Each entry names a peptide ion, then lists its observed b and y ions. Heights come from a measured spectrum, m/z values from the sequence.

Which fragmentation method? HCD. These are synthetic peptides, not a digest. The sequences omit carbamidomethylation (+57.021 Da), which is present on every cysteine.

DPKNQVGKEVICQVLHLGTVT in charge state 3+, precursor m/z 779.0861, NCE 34
110.071(100%) [imm(H)]
120.066(83%) [y1]
213.087(33%) [b2]
219.134(42%) [y2]
320.182(2%) [y3]
341.182(29%) [b3]
434.238(7%) [b8++]
455.225(19%) [b4]
484.282(2%) [y9++]
490.287(19%) [y5]
498.759(28%) [b9++]
548.293(21%) [b10++]
564.298(4%) [y10++]
583.283(17%) [b5]
604.835(8%) [b11++]
620.840(2%) [y11++]
627.346(54%) [y6]
682.352(28%) [b6]
684.851(5%) [b12++]
734.895(2%) [y13++]
739.373(10%) [b7]
740.430(23%) [y7]
748.880(10%) [b13++]
827.453(7%) [y15++]
839.499(12%) [y8]
854.956(6%) [b15++]
867.468(8%) [b8]
876.987(4%) [y16++]
923.486(7%) [b16++]
967.557(9%) [y9]
980.028(7%) [b17++]
998.038(11%) [y18++]
1008.538(11%) [b18++]
1059.062(3%) [b19++]
1095.579(6%) [b10]
1127.588(27%) [y10]
1240.672(10%) [y11]

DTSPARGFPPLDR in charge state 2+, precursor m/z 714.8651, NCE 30
175.119(29%) [y1]
217.082(1%) [b2]
290.146(1%) [y2]
416.701(1%) [b8++]
465.227(2%) [b9++]
500.283(1%) [y4]
563.312(4%) [y10++]
597.336(8%) [y5]
606.828(3%) [y11++]
628.305(3%) [b6]
657.352(100%) [y12++]
685.326(1%) [b7]
744.404(2%) [y6]
801.425(9%) [y7]
832.395(7%) [b8]
929.448(1%) [b9]
1139.584(4%) [b11]
1254.611(19%) [b12]

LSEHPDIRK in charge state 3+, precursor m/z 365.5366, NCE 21
147.113(1%) [y1]
201.123(2%) [b2]
208.653(2%) [y3++]
234.116(1%) [b4++]
314.692(9%) [y5++]
383.222(9%) [y6++]
416.298(4%) [y3]
447.743(11%) [y7++]
467.225(1%) [b4]
474.749(1%) [b8++]
491.259(100%) [y8++]
531.325(1%) [y4]
628.378(11%) [y5]
679.305(1%) [b6]
765.437(1%) [y6]

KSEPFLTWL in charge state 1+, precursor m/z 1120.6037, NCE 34
216.134(14%) [b2]
318.181(40%) [y2]
345.177(61%) [b3]
419.229(22%) [y3]
442.230(11%) [b4]
532.313(7%) [y4]
589.298(45%) [b5]
702.382(100%) [b6]
776.434(78%) [y6]
803.430(76%) [b7]
905.477(5%) [y7]
989.509(38%) [b8]

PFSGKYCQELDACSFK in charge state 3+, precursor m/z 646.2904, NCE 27
147.113(16%) [y1]
245.128(20%) [b2]
294.181(7%) [y2]
332.160(8%) [b3]
381.213(8%) [y3]
541.244(6%) [y4]
549.240(7%) [b9++]
605.782(6%) [b10++]
612.281(21%) [y5]
663.295(11%) [b11++]
727.308(25%) [y6]
774.845(9%) [y12++]
803.355(16%) [y13++]
840.392(27%) [y7]
846.871(100%) [y14++]
920.406(58%) [y15++]
969.435(17%) [y8]
1257.524(8%) [y10]
1420.587(8%) [y11]

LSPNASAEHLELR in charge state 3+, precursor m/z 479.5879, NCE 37
175.119(39%) [y1]
201.123(44%) [b2]
265.668(1%) [y4++]
288.203(100%) [y2]
334.198(59%) [y5++]
398.719(13%) [y6++]
417.246(57%) [y3]
434.238(25%) [y7++]
477.754(58%) [y8++]
483.256(2%) [b5]
513.272(50%) [y9++]
530.330(95%) [y4]
570.288(35%) [b6]
570.294(35%) [y10++]
575.280(2%) [b11++]
618.820(11%) [y11++]
667.389(87%) [y5]
796.431(48%) [y6]
867.468(50%) [y7]
954.500(73%) [y8]
1025.537(36%) [y9]
1139.580(25%) [y10]
1149.553(1%) [b11]

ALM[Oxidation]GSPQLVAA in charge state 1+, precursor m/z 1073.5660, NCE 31
161.092(5%) [y2]
185.128(8%) [b2]
332.164(22%) [b3]
373.245(5%) [y4]
389.185(9%) [b4]
476.217(76%) [b5]
573.270(10%) [b6]
598.356(100%) [y6]
701.329(54%) [b7]
814.413(57%) [b8]
913.481(25%) [b9]
984.518(4%) [b10]

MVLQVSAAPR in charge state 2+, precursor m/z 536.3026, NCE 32
175.119(5%) [y1]
231.116(61%) [b2]
251.143(2%) [y5++]
272.172(11%) [y2]
343.209(10%) [y3]
344.200(12%) [b3]
364.706(3%) [y7++]
414.246(14%) [y4]
421.248(2%) [y8++]
472.259(8%) [b4]
501.278(85%) [y5]
571.327(2%) [b5]
600.346(100%) [y6]
658.359(1%) [b6]
728.405(68%) [y7]
729.396(18%) [b7]
841.489(80%) [y8]
940.557(7%) [y9]